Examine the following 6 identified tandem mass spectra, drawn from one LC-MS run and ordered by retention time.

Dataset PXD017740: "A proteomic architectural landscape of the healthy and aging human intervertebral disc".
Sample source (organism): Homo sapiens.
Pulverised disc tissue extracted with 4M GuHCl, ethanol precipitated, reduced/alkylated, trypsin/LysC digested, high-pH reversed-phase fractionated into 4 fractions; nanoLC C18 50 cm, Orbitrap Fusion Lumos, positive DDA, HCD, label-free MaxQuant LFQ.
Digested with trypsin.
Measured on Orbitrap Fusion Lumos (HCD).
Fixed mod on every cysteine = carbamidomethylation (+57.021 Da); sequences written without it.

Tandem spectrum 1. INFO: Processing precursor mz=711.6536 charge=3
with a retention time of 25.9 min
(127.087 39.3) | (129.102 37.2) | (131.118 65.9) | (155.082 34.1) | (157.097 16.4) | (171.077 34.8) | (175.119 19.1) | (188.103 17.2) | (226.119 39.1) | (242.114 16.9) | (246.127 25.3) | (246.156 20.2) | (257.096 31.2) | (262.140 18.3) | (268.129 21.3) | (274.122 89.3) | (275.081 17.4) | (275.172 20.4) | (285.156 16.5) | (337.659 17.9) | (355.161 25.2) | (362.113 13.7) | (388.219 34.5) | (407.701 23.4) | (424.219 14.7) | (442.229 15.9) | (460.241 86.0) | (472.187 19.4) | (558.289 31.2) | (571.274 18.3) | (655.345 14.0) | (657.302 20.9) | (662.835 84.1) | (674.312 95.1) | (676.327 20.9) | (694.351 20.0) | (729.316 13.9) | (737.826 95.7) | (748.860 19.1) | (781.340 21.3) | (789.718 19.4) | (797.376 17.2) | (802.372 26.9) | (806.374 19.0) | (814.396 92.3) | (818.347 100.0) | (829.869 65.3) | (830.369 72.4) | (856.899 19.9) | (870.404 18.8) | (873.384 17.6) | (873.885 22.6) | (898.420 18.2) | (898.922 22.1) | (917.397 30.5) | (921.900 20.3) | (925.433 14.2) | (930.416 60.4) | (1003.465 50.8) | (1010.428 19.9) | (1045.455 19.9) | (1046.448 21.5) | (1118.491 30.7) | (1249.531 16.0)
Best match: LCM(+15.99)VRPCEQEPEQPTDK
Confidence in the match: highly likely, 90%
Runners-up: -
Theoretical neutral mass: 2131.9337 Da
Intensity explained: 31%
Measured neutral mass: 2131.939 Da
Peak identities: 814.40 y7; 274.12 b2; 460.24 y4; 930.42 y15^2; 129.10 y1-H2O; 246.13 a2; 355.16 internal-QEP; 407.70 y7^2; 898.92 y15-CH4SO^2+i; 676.33 b5; 921.90 y15-NH3^2; 1010.43 y16^2; 856.90 y14^2; 262.14 y2; 571.27 y5-NH3; 898.42 y15-CH4SO^2; 442.23 y4-H2O; 925.43 y8-H2O; 729.32 y12^2

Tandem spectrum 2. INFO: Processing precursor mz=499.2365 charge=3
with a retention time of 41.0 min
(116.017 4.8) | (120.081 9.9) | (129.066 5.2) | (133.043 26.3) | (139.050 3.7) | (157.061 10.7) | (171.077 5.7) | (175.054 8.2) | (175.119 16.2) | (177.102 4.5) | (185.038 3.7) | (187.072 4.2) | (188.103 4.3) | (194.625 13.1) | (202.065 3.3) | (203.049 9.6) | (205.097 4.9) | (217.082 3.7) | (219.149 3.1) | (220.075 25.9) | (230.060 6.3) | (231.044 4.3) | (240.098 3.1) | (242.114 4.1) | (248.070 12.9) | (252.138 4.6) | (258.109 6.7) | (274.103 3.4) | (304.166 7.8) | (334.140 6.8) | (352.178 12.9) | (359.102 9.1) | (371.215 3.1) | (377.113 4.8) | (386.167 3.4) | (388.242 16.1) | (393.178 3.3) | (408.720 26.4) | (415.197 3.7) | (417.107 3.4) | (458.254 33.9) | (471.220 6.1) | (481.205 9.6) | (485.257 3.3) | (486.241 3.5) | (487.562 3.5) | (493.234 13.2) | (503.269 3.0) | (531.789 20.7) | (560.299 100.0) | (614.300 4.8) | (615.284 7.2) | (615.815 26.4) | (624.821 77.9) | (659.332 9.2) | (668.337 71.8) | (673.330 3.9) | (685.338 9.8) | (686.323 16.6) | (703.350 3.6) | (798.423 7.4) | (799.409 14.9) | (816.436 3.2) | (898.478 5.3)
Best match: CSEGFVLAEDGRR
Confidence in the match: almost certain, 99%
Runners-up: -
Theoretical neutral mass: 1494.6885 Da
Intensity explained: 85%
Measured neutral mass: 1494.688 Da
Peak identities: 560.30 y10^2; 624.82 y11^2; 668.34 y12^2; 458.25 y8^2; 615.82 y11-H2O^2; 408.72 y7^2; 133.04 a1; 220.08 a2; 531.79 y9^2; 686.32 y6-NH3; 175.12 y1; 388.24 y3; 799.41 y7-NH3; 493.23 p-H2O^3; 194.63 y3^2; 248.07 b2; 352.18 y6^2; 120.08 Imm-F; 685.34 y6-H2O; 659.33 y12-H2O^2; 359.10 b3-H2O; 304.17 internal-GFV; 798.42 y7-H2O; 615.28 y5-NH3; 334.14 internal-EGF; 230.06 b2-H2O; 898.48 y8-NH3; 205.10 internal-GF; 377.11 b3; 614.30 y5-H2O; 252.14 y4^2; 177.10 internal-GF-CO; 187.07 internal-EG; 217.08 internal-SE; 703.35 y6; 486.24 y4-NH3; 274.10 internal-SEG; 485.26 y4-H2O; 816.44 y7; 371.22 y3-NH3; 503.27 y4

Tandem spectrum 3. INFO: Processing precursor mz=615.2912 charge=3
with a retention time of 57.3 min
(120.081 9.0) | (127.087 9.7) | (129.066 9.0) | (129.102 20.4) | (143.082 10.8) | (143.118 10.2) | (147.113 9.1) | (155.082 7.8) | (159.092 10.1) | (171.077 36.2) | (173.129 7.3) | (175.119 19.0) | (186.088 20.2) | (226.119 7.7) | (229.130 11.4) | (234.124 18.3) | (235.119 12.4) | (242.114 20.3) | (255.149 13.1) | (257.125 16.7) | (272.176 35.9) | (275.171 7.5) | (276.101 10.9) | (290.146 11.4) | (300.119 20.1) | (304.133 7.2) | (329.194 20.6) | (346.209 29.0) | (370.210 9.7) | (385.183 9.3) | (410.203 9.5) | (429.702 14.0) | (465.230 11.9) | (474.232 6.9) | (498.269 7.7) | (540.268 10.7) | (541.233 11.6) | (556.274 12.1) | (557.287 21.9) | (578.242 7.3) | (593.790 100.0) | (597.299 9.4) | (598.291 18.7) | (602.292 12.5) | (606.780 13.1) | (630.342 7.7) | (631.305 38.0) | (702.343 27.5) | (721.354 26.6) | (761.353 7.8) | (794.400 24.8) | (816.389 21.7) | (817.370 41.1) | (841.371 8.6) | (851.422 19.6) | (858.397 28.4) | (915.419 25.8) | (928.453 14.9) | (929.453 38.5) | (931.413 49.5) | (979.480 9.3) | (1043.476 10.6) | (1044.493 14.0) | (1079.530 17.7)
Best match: AGGAQLGVM(+15.99)QGPM(+15.99)GPMGPR
Confidence in the match: almost certain, 98%
Runners-up: -
Theoretical neutral mass: 1842.8539 Da
Intensity explained: 33%
Measured neutral mass: 1842.852 Da
Peak identities: 929.45 b10; 272.18 y2; 858.40 y8; 915.42 y9; 794.40 y8-CH4SO; 557.29 y5; 329.19 y3; 186.09 b3; 851.42 y9-CH4SO; 175.12 y1; 257.13 b4; 429.70 y8^2; 255.15 y2-NH3; 229.13 a4; 1043.48 y10; 370.21 internal-GAQL; 385.18 b5; 979.48 y10-CH4SO; 129.07 b2; 841.37 y8-NH3; 498.27 b6; 304.13 internal-GVM(+15.99)

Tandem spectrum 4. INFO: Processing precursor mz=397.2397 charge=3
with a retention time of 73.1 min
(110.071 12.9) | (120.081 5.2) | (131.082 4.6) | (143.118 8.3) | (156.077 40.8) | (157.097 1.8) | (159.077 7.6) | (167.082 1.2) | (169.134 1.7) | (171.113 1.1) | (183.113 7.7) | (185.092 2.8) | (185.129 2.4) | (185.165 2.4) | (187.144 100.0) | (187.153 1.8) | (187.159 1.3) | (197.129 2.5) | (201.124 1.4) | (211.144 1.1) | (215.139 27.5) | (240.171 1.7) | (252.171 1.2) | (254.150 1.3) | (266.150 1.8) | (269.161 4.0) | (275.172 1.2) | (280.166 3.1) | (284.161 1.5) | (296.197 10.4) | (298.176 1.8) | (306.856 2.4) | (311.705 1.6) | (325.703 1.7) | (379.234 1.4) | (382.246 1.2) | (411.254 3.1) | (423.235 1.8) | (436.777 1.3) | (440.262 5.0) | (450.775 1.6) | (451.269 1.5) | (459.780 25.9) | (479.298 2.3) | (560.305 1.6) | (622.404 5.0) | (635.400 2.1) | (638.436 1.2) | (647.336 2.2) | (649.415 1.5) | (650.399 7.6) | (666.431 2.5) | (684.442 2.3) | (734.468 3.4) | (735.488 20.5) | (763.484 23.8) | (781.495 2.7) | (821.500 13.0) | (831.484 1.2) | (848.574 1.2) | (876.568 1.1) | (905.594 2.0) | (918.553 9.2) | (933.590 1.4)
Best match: ALLAPGLNAPPR
Confidence in the match: highly likely, 90%
Runners-up: -
Theoretical neutral mass: 1188.6979 Da
Intensity explained: 7%
Measured neutral mass: 1188.697 Da
Peak identities: 821.50 b9; 918.55 b10; 440.26 y4; 185.13 b2; 423.24 y4-NH3

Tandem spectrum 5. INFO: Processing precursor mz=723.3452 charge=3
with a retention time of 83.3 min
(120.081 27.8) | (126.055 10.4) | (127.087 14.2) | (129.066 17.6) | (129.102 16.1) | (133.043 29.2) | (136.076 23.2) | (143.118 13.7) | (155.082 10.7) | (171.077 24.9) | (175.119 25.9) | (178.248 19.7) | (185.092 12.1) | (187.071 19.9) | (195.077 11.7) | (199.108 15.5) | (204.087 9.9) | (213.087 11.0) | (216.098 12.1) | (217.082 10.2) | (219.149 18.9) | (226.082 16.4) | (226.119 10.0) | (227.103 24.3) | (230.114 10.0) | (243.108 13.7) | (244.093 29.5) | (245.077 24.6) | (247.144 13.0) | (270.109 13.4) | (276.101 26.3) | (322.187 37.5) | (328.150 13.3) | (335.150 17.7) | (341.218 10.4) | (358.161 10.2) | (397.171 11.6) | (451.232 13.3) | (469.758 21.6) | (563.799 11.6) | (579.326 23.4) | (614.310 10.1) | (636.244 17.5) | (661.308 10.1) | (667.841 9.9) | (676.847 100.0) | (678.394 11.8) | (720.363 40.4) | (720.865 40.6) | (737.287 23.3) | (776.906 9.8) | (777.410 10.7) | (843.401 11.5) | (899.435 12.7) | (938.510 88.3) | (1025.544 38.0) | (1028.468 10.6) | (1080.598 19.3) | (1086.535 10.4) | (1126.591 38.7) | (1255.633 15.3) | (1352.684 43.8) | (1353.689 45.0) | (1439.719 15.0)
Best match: GANEDELSPETSPYVKEFR
Confidence in the match: almost certain, 99%
Runners-up: -
Theoretical neutral mass: 2167.0069 Da
Intensity explained: 67%
Measured neutral mass: 2167.014 Da
Peak identities: 676.85 y11^2; 938.51 y7; 1353.69 y11+i; 1352.68 y11; 720.87 y12^2+i; 720.36 y12^2; 1126.59 y9; 1025.54 y8; 322.19 y2; 244.09 internal-NE; 120.08 Imm-F; 175.12 y1; 245.08 internal-ED; 227.10 internal-PE; 579.33 y4; 136.08 Imm-Y; 469.76 y7^2; 129.07 b2; 226.08 b3-NH3; 199.11 internal-PE-CO; 1255.63 y10; 1439.72 y12; 243.11 b3; 328.15 internal-PET; 451.23 y3; 185.09 internal-SP; 216.10 internal-NE-CO; 678.39 y5; 563.80 y9^2; 777.41 y13^2+i; 358.16 internal-DEL; 217.08 internal-ED-CO; 226.12 y3^2; 667.84 y11-H2O^2; 776.91 y13^2

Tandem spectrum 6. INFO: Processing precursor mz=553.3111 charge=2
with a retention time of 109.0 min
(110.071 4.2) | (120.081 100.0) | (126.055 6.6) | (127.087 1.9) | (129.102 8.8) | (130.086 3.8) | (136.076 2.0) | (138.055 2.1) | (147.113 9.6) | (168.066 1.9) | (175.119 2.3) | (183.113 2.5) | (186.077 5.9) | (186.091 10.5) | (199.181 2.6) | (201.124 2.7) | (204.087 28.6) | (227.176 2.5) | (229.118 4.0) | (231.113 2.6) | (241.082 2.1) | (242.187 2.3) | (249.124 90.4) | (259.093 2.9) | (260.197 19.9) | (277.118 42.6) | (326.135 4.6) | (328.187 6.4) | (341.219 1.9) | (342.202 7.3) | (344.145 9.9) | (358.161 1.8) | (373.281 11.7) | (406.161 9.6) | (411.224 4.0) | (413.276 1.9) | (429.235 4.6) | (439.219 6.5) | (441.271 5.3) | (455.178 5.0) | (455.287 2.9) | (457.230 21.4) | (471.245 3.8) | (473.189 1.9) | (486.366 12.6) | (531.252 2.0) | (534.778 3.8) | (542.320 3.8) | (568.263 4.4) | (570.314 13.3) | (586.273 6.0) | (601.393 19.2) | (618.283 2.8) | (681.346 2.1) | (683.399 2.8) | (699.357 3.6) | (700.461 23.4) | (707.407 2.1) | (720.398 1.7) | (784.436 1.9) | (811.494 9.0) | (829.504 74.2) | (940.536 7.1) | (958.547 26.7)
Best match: FEEVDLILK
Confidence in the match: almost certain, 99%
Runners-up: -
Theoretical neutral mass: 1104.6067 Da
Intensity explained: 79%
Measured neutral mass: 1104.608 Da
Peak identities: 120.08 Imm-F; 249.12 a2; 829.50 y7; 277.12 b2; 958.55 y8; 700.46 y6; 457.23 internal-EVDL; 260.20 y2; 601.39 y5; 486.37 y4; 373.28 y3; 344.15 internal-EVD; 147.11 y1; 406.16 b3; 811.49 y7-H2O; 129.10 y1-H2O; 342.20 internal-DLI; 940.54 y8-H2O; 328.19 internal-VDL; 441.27 internal-VDLI; 326.14 internal-EVD-H2O; 229.12 internal-EV; 130.09 y1-NH3; 455.29 internal-DLIL; 259.09 internal-EE; 201.12 internal-EV-CO; 199.18 internal-LI-CO; 227.18 internal-LI; 242.19 y2-H2O; 241.08 internal-EE-H2O; 473.19 internal-EEVD; 358.16 internal-EEV